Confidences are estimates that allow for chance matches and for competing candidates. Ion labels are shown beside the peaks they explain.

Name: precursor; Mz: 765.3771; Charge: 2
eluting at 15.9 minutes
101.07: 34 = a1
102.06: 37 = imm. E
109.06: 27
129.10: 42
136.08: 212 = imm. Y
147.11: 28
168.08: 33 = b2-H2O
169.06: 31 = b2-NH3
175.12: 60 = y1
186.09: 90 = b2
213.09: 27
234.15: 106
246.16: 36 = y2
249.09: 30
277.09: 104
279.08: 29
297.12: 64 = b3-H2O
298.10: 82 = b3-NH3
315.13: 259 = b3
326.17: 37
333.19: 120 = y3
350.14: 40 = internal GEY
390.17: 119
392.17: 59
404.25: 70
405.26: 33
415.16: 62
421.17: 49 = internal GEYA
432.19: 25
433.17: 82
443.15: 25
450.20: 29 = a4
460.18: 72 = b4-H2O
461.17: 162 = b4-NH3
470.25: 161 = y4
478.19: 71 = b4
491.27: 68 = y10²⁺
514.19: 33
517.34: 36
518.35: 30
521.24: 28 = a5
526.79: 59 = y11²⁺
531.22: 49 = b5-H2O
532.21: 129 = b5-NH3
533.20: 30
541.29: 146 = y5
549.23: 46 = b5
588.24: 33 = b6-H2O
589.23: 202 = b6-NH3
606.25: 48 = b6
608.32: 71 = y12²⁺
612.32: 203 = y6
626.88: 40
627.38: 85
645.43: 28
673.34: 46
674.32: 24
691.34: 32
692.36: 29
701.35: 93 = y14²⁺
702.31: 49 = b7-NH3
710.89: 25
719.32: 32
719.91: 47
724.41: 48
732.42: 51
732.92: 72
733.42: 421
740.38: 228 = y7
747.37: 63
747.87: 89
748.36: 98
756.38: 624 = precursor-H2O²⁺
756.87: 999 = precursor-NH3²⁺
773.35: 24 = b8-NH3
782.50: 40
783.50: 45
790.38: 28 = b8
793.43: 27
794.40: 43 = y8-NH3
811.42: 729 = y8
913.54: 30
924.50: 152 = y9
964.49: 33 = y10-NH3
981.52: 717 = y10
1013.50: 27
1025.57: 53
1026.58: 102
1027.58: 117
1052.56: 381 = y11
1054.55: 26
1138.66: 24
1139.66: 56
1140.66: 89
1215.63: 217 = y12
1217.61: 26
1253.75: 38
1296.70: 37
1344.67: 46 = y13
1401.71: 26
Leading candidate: QGEYAGIAQAAHSAR (99%)
PTMs: none
Calculated mass: 1528.7383 Da
Matched intensity: 70%
Cleavages seen: 14 of 14
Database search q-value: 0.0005
Stretches of unproven order: none

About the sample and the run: Organisms in this study: Nitratidesulfovibrio vulgaris str. Hildenborough and Methanococcus maripaludis S2. Sample details: treatment: monoculture; material: whole cells; medium: CCMA medium, anaerobic, 37 °C; time: stationary phase. Proteolytic enzyme: trypsin. Measured on Orbitrap Exploris 480 (HCD).